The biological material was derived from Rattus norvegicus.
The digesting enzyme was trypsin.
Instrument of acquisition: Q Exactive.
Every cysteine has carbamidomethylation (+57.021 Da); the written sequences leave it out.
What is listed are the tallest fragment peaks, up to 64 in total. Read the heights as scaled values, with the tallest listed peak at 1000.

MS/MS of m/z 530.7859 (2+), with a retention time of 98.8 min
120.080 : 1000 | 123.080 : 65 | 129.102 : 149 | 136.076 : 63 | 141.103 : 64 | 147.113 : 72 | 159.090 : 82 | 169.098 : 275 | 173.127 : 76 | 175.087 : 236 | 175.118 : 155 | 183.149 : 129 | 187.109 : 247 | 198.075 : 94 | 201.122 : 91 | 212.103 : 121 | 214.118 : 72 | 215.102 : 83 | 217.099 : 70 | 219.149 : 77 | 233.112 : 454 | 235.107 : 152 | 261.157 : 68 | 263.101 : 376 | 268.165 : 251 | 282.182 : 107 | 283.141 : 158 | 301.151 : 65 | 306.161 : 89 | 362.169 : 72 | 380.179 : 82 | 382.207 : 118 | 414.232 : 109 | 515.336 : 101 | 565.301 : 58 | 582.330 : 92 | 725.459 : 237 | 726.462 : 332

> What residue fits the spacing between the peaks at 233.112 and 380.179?
With a residue mass of 147.068, phenylalanine (F) matches the gap of 147.067.

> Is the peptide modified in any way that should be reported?
None.

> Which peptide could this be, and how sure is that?
1) LSVNPAVFDV (confidence 0.99)

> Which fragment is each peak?
120.08 → F immonium
173.13 → a2
201.12 → b2
215.10 → y2-H2O
233.11 → y2
268.17 → internal PAV
282.18 → b3-H2O
283.14 → internal NPA
301.15 → internal SVN
362.17 → y3-H2O
380.18 → y3
382.21 → internal VNPA
414.23 → b4